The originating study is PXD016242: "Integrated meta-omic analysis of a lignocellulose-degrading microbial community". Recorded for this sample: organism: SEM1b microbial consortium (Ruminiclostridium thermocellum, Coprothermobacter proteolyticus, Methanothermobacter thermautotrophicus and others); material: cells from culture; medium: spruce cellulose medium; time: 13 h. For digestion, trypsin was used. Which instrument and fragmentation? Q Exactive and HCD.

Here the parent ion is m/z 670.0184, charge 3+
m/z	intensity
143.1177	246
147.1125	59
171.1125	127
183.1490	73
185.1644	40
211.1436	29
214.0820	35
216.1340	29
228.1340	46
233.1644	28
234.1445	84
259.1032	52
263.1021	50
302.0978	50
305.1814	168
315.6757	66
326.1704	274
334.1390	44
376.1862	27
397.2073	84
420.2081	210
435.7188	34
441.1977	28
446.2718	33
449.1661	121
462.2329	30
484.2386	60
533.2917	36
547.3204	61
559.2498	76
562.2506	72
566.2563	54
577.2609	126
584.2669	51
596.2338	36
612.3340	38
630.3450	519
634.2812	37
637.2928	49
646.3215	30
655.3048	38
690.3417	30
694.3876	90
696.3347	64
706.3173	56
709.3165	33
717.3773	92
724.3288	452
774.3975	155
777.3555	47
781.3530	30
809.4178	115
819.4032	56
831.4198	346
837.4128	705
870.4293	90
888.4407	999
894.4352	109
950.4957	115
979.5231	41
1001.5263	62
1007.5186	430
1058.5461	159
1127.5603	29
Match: KFDADFIIGIGGGSPLDASK
Est. probability: 99%
Close rivals: none close
Modifications: none
Chemical formula: C91H142N22O29
Error: +1.0 ppm
Intensity explained: 88%
Bonds covered: 16 of 19
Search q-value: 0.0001
From protein: Iron-containing alcohol dehydrogenase (Cthe_2579, A3DIK0)
Position in protein: 85-104
Organism: Acetivibrio thermocellus
Measured neutral mass: 2007.033 Da
Fragment annotation: 143.1177 is internal IG-28 | 147.1125 is y1 | 171.1125 is internal IG | 183.1490 is internal PL-28 | 211.1436 is internal PL | 216.1340 is y2-18 | 228.1340 is internal GIG | 234.1445 is y2 | 259.1032 is internal GGGS | 263.1021 is internal FD | 302.0978 is internal DAD | 305.1814 is y3 | 315.6757 is y6^2 | 326.1704 is internal PLD | 334.1390 is internal FDA | 376.1862 is internal DFI | 397.2073 is internal PLDA | 420.2081 is y4 | 435.7188 is y10-18^2 | 449.1661 is internal FDAD | 462.2329 is b4 | 484.2386 is internal PLDAS | 533.2917 is y5 | 559.2498 is b5-18 | 577.2609 is b5 | 612.3340 is y6-18 | 630.3450 is y6 | 696.3347 is a6 | 706.3173 is b6-18 | 717.3773 is y7 | 724.3288 is b6 | 774.3975 is y8 | 809.4178 is a7 | 819.4032 is b7-18 | 831.4198 is y9 | 837.4128 is b7 | 870.4293 is y10-18 | 888.4407 is y10 | 950.4957 is b8 | 979.5231 is a9 | 1001.5263 is y11 | 1007.5186 is b9 | 1058.5461 is y12